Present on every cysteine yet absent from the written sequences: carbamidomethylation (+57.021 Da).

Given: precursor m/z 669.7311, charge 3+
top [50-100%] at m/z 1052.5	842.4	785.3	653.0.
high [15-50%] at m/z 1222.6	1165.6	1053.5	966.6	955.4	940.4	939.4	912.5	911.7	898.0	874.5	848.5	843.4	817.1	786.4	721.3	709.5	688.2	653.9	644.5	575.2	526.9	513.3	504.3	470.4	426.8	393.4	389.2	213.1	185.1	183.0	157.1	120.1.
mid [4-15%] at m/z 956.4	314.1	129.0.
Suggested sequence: SPGFVRPVVLLGPIADITR
Probability correct: 99%
Modified residues: none
Calculated mass: 2006.1677 Da
Mass error: +1.9 ppm
Backbone bonds with an ion: 9 of 18
Organism: Exaiptasia diaphana
Order not fixed by the main ion series: S1-P2, G3-V9, I17-R19
Fragment annotation: 120.1 (imm(F)); 157.1 (y1-H2O or a2); 185.1 (b2); 389.2 (y3); 393.4 (y7²⁺); 470.4 (b9²⁺); 504.3 (y4); 526.9 (b10²⁺); 575.2 (y5); 688.2 (y6); 785.3 (y7); 786.4 (y7 isotope); 842.4 (y8); 843.4 (y8 isotope); 874.5 (y16-H2O²⁺); 911.7 (y17²⁺); 939.4 (b9); 940.4 (b9 isotope); 955.4 (y9); 956.4 (y9 isotope); 1052.5 (b10); 1053.5 (b10 isotope); 1165.6 (b11); 1222.6 (b12)

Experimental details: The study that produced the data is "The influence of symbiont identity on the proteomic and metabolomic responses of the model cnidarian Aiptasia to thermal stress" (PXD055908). The biological material was derived from Exaiptasia diaphana. Proteolytic enzyme: trypsin. The spectra come from Orbitrap Fusion Lumos, and fragmentation was by HCD. Fragment masses are of low resolution, good to about 0.5 m/z.